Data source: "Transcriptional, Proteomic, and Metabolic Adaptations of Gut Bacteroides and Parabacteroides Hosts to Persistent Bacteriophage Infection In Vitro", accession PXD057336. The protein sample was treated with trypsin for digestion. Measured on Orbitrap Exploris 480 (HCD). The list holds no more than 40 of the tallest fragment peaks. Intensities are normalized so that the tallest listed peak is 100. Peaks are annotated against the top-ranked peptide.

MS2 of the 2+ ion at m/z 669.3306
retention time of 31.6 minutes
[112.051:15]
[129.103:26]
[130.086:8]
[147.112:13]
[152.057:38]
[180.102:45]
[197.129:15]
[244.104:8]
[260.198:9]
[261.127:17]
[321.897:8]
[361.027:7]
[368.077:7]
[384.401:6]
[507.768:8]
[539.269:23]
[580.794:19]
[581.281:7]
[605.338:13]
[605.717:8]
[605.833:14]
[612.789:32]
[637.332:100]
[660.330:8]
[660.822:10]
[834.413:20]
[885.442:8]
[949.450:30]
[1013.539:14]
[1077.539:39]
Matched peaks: 147.11 -> y1, 260.20 -> y2, 834.41 -> y7, 949.45 -> y8, 1077.54 -> y9, 539.27 -> y9^2, 612.79 -> y10^2, 261.13 -> b2, 129.10 -> y1-18, 130.09 -> y1-17, 885.44 -> y8-64, 1013.54 -> y9-64, 580.79 -> y10-64^2, 197.13 -> b2-64, 637.33 -> precursor-64^2, 660.33 -> precursor-18^2, 660.82 -> precursor-17^2
Proposed peptide: IM[Oxidation]KDGQNQM[Oxidation]LK
P(correct): 99%
Formula: C54H96N16O19S2 | Error: -0.9 ppm | Intensity explained: 68% | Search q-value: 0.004